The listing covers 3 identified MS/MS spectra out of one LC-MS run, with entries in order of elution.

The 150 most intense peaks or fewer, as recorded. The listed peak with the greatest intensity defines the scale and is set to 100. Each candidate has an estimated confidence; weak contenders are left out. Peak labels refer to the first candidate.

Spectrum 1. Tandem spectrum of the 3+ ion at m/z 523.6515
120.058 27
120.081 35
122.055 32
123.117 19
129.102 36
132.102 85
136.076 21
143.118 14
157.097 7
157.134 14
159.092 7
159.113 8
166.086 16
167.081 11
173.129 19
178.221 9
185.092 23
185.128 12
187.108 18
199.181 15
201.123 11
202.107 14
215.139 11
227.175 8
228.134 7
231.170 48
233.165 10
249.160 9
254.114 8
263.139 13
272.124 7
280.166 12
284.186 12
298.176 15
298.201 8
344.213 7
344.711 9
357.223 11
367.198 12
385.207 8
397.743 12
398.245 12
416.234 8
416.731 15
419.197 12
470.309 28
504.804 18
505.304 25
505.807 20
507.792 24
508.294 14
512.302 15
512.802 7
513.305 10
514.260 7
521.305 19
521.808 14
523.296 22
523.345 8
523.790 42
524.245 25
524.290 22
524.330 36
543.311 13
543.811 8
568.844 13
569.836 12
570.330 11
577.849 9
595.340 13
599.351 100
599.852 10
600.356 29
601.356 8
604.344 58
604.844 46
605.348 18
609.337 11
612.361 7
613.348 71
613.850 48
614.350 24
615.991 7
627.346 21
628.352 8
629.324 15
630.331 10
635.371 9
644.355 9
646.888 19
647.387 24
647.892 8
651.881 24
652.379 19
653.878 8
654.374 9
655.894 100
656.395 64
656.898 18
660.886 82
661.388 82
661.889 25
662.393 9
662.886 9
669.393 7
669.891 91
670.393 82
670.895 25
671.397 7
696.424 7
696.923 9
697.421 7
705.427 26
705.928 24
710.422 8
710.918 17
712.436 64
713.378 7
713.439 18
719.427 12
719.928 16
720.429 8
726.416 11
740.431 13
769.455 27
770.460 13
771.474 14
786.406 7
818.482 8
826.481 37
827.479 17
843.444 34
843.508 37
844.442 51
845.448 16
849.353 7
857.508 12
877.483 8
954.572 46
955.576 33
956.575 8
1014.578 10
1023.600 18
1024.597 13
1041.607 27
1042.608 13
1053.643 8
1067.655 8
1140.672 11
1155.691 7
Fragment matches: 132.102 y1+ +L; 231.170 y2+ +V; 857.508 y9+; 357.223 b3+ +RVT; 470.309 b4+ +L; 599.351 b5+ +E; 712.436 b6+ +L; 769.455 b7+ +G; 826.481 b8+ +G; 954.572 b9+ +K; 1041.607 b10+ +S; 521.305 b10++; 569.836 b11++ +P; 613.348 b12++ +S; 669.891 b13++ +I; 719.427 b14++ +V; 120.081 b2-NH3++; 1023.600 b10-H2O+; 512.302 b10-H2O++; 604.344 b12-H2O++; 660.886 b13-H2O++; 710.422 b14-H2O++; 710.918 b14-NH3++; 157.097 internal SP-CO; 167.081 internal SP-H2O; 173.129 internal VT-CO; 185.092 internal SP; 201.123 internal VT; 215.139 internal TL; 228.134 internal LGG; 254.114 internal SPS-H2O; 272.124 internal SPS; 280.166 internal PSI-H2O; 298.176 internal PSI; 385.207 internal SPSI; 512.802 b10-H2O++ iso1; 521.808 b10++ iso1; 600.356 b5+ iso1; 601.356 b5+ iso2; 604.844 b12-H2O++ iso1; 605.348 b12-H2O++ iso2; 613.850 b12++ iso1; 614.350 b12++ iso2; 661.388 b13-H2O++ iso1; 661.889 b13-H2O++ iso2; 662.393 b13-H2O++ iso3; 670.393 b13++ iso1; 670.895 b13++ iso2; 671.397 b13++ iso3; 713.439 b6+ iso1; 719.928 b14++ iso1; 720.429 b14++ iso2; 770.460 b7+ iso1; 827.479 b8+ iso1; 955.576 b9+ iso1; 956.575 b9+ iso2; 1024.597 b10-H2O+ iso1; 1042.608 b10+ iso1
Rank 1: RVTLELGGKSPSIVL [very strong, 99%]
Error: +1.9 ppm
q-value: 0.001
Neutral mass: 1567.933 Da
Residues the ladder does not order: R1-T3

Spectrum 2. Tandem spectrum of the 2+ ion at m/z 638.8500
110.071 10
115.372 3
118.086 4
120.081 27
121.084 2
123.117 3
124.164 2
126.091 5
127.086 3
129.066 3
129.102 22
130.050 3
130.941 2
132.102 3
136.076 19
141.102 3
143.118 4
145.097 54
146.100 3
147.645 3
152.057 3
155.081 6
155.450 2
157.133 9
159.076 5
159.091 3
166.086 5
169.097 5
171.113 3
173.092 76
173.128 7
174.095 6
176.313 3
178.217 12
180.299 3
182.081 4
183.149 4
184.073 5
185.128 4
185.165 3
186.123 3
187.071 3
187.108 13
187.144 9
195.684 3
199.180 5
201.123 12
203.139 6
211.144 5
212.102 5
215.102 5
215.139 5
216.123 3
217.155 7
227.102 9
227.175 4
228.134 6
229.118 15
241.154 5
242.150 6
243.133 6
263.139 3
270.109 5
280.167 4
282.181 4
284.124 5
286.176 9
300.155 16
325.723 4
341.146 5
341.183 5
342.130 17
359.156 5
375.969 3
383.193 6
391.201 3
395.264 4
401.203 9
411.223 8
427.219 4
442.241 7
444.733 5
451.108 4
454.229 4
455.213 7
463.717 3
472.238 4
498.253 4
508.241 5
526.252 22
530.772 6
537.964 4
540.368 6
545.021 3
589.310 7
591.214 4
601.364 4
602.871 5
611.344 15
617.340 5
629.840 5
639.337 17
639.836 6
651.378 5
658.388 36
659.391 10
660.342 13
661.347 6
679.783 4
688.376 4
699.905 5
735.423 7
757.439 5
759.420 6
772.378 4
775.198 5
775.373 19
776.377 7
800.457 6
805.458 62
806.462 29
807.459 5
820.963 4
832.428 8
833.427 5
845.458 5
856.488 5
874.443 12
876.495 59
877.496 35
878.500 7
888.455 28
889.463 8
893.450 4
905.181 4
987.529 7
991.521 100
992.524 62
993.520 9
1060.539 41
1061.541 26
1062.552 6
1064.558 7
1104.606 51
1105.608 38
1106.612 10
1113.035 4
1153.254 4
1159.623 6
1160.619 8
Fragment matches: 118.086 y1+ +V; 217.155 y2+ +V; 601.364 y5+ +RID; 658.388 y6+ +G; 805.458 y7+ +F; 876.495 y8+ +A; 991.521 y9+ +D; 1104.606 y10+ +L; 173.092 b2+ +TA; 286.176 b3+ +L; 401.203 b4+ +D; 472.238 b5+ +A; 832.428 b8+ +FGR; 1060.539 b10+ +ID; 530.772 b10++; 1159.623 b11+ +V; 155.081 b2-H2O+; 383.193 b4-H2O+; 454.229 b5-H2O+; 145.097 a2+; 629.840 parent-H2O++; 157.133 internal AL-CO; 159.076 internal DA-CO; 185.128 internal AL; 187.071 internal DA; 187.108 internal DV-CO; 201.123 internal LD-CO; 215.102 internal DV; 229.118 internal LD; 300.155 internal ALD; 442.241 internal GRID; 120.081 imm. F; 121.084 imm. F iso1; 146.100 a2+ iso1; 174.095 b2+ iso1; 659.391 y6+ iso1; 806.462 y7+ iso1; 807.459 y7+ iso2; 833.427 b8+ iso1; 877.496 y8+ iso1; 878.500 y8+ iso2; 992.524 y9+ iso1; 993.520 y9+ iso2; 1061.541 b10+ iso1; 1062.552 b10+ iso2; 1105.608 y10+ iso1; 1106.612 y10+ iso2; 1160.619 b11+ iso1
Rank 1: TALDAFGRIDVV [very strong, 99%]
Error: +2.5 ppm
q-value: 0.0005
Neutral mass: 1275.685 Da
Residues the ladder does not order: T1-A2, I9-D10

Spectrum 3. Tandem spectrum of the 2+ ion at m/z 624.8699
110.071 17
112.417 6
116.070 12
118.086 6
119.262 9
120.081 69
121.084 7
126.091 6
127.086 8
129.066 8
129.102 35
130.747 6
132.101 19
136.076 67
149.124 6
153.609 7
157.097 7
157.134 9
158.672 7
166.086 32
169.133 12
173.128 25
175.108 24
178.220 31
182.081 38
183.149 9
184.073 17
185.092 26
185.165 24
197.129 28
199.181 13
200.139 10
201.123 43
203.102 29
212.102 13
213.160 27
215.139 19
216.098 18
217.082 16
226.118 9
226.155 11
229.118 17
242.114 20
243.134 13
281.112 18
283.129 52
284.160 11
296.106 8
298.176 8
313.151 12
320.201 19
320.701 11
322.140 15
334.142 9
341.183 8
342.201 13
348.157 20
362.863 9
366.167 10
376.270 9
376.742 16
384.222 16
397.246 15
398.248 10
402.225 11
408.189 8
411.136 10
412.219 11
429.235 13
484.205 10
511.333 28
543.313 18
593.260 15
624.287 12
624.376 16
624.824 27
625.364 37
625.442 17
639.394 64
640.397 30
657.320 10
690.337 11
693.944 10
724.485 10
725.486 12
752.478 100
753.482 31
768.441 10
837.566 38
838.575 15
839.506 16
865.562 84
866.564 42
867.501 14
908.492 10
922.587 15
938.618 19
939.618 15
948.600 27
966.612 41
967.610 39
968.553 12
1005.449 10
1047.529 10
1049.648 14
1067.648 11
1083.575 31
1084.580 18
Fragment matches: 182.081 y1+ +Y; 283.129 y2+ +T; 511.333 b4+; 639.394 b5+ +Q; 320.201 b5++; 752.478 b6+ +L; 376.742 b6++; 865.562 b7+ +L; 966.612 b8+ +T; 1067.648 b9+ +T; 366.167 y3-H2O+; 948.600 b8-H2O+; 1049.648 b9-H2O+; 724.485 a6+; 837.566 a7+; 938.618 a8+; 136.076 imm. Y; 320.701 b5++ iso1; 640.397 b5+ iso1; 753.482 b6+ iso1; 838.575 a7+ iso1; 866.564 b7+ iso1; 939.618 a8+ iso1; 967.610 b8+ iso1
Rank 1: RQLLQLLTTY [very strong, 99%]
Error: +1.2 ppm
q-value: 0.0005
Neutral mass: 1247.725 Da
Residues the ladder does not order: R1-L4

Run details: In terms of species, the sample is from Homo sapiens. The sample: extract: HLA-I bound peptides (immunoprecipitation). The peptides under study were measured in the absence of a protease digestion step. MS/MS on Orbitrap Fusion Lumos, fragmentation by HCD.